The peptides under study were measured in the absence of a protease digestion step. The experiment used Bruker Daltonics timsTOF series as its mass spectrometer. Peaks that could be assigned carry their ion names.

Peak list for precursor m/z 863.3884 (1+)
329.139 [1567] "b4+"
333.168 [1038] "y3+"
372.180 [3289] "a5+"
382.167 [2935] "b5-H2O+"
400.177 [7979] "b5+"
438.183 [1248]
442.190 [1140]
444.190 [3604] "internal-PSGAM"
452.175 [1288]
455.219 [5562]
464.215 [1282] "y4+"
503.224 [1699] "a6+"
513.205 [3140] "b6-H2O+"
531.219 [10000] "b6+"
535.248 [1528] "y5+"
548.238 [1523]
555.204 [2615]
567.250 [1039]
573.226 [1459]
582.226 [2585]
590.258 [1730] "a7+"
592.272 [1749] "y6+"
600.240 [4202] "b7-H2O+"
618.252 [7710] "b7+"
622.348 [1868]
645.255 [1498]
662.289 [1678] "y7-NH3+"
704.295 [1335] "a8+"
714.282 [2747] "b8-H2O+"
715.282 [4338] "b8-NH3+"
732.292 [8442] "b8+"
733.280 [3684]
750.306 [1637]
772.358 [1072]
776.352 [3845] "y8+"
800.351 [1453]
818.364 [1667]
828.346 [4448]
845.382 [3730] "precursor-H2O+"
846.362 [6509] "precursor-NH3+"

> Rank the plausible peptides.
SPSGAMSNL, 99%

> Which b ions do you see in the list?
b4, b5, b6, b7 and b8.